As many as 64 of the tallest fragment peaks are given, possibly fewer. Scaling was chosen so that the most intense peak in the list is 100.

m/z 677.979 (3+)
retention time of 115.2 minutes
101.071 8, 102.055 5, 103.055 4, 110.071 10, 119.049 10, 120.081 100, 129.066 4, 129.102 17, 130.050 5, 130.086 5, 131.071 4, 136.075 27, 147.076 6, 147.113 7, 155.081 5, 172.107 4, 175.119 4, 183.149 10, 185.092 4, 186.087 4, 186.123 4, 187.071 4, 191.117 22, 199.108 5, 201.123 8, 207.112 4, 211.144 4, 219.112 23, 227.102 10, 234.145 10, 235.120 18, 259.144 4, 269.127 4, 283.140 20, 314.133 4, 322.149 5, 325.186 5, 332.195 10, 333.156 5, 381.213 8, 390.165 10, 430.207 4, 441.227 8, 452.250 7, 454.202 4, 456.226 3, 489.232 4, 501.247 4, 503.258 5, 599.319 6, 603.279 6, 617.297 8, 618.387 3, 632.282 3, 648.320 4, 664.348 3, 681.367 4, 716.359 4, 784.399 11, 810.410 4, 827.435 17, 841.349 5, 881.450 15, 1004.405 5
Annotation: 147.113 y1 +K | 234.145 y2 +S | 381.213 y3 +F | 452.250 y4 +A | 599.319 y5 +F | 784.399 y7 +GQ | 881.450 y8 +P | 441.227 y8^2+ | 129.066 b2 +AG | 841.349 b8 | 1004.405 b9 +Y | 129.102 y1-H2O | 130.086 y1-NH3 | 101.071 a2 | 155.081 internal PG | 186.087 internal GQ | 187.071 internal GE | 235.120 internal PH | 283.140 internal PGQ | 322.149 internal PHS | 333.156 internal GQF | 430.207 internal FPGQ | 501.247 internal PGQFA | 632.282 internal PHSFY | 102.055 Imm-E | 110.071 Imm-H | 120.081 Imm-F | 136.075 Imm-Y
ID: AGEDPHSFYFPGQFAFSK (almost certain)
Share of listed intensity explained: 58%; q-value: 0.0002; Observed mass: 2030.915 Da; Residues the ladder does not order: A1-G2, E3-F8, G12-Q13
Another precursor seems to contribute: AFLASPEYVNLPINGNGKQ (3+), giving 147.076 y1 | 219.112 b2 | 332.195 b3 | 503.258 y5 | 617.297 y6 | 716.359 b7 | 827.435 y8

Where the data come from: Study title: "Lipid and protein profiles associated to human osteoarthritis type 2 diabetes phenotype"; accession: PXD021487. Derived from Homo sapiens. Sample details: material: cartilage tissue; clinical group: osteoarthritis; extract: tryptic peptide digest. For digestion, trypsin was used. Instrument used: Q Exactive. Fragmentation used: HCD.